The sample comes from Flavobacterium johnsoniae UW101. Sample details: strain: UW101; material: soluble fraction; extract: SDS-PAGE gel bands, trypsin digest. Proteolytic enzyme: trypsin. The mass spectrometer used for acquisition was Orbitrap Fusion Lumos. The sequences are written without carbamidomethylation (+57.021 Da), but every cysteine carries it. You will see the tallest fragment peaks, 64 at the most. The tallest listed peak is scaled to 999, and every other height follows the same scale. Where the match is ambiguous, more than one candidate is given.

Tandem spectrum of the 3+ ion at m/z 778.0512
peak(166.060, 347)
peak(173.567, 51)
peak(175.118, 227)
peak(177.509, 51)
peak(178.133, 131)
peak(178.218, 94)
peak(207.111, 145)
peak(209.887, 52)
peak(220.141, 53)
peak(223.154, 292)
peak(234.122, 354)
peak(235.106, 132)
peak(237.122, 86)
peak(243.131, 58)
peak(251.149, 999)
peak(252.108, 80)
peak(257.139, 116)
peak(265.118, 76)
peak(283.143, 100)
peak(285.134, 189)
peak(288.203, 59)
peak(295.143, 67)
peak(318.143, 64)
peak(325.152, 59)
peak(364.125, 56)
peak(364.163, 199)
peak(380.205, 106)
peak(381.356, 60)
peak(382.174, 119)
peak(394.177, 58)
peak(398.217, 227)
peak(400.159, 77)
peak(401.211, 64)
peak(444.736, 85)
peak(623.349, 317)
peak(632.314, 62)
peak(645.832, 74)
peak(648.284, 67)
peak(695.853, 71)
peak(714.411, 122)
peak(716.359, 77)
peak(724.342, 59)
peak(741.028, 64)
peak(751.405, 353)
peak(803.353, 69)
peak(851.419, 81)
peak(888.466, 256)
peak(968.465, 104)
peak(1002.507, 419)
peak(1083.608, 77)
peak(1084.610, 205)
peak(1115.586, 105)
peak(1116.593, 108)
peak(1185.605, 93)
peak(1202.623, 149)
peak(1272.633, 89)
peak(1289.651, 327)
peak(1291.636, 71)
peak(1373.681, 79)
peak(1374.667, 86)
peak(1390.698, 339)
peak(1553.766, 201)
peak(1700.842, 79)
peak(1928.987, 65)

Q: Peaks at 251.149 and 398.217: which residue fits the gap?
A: A residue mass of 147.068, that of phenylalanine (F), matches the observed gap of 147.068.

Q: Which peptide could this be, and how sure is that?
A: LHFSFFYTSSINHQSTFIR 0.99

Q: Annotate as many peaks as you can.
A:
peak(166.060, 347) ?
peak(173.567, 51) ?
peak(175.118, 227) y1
peak(177.509, 51) ?
peak(178.133, 131) ?
peak(178.218, 94) ?
peak(207.111, 145) int(FS-CO)
peak(209.887, 52) ?
peak(220.141, 53) ?
peak(223.154, 292) a2
peak(234.122, 354) b4-H2O^2
peak(235.106, 132) int(FS)
peak(237.122, 86) int(YT-CO)
peak(243.131, 58) b4^2
peak(251.149, 999) b2
peak(252.108, 80) int(NH)
peak(257.139, 116) int(HF-CO)
peak(265.118, 76) int(YT)
peak(283.143, 100) ?
peak(285.134, 189) int(HF)
peak(288.203, 59) y2
peak(295.143, 67) int(FF)
peak(318.143, 64) ?
peak(325.152, 59) ?
peak(364.125, 56) ?
peak(364.163, 199) int(FSF-H2O)
peak(380.205, 106) b3-H2O
peak(381.356, 60) ?
peak(382.174, 119) int(FSF)
peak(394.177, 58) ?
peak(398.217, 227) b3
peak(400.159, 77) ?
peak(401.211, 64) ?
peak(444.736, 85) y7^2
peak(623.349, 317) y5
peak(632.314, 62) b5
peak(645.832, 74) ?
peak(648.284, 67) ?
peak(695.853, 71) y12^2
peak(714.411, 122) ?
peak(716.359, 77) ?
peak(724.342, 59) ?
peak(741.028, 64) ?
peak(751.405, 353) y6
peak(803.353, 69) ?
peak(851.419, 81) ?
peak(888.466, 256) y7
peak(968.465, 104) ?
peak(1002.507, 419) y8
peak(1083.608, 77) ?
peak(1084.610, 205) ?
peak(1115.586, 105) y9
peak(1116.593, 108) y9 13C
peak(1185.605, 93) y10-NH3
peak(1202.623, 149) y10
peak(1272.633, 89) y11-NH3
peak(1289.651, 327) y11
peak(1291.636, 71) ?
peak(1373.681, 79) y12-NH3
peak(1374.667, 86) ?
peak(1390.698, 339) y12
peak(1553.766, 201) y13
peak(1700.842, 79) y14
peak(1928.987, 65) ?

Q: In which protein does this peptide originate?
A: Candidate beta-D-/alpha-L glycosyltransferase Glycosyltransferase family 2 (Fjoh_2515, A5FGX7), residues 133 to 151.

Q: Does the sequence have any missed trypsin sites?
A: No missed sites.

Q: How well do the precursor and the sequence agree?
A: Theoretical m/z 778.0552; mass error -5.1 ppm.

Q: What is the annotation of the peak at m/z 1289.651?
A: It is y11 at m/z 1289.651: the last 11 residues (SSINHQSTFIR), charge 1+.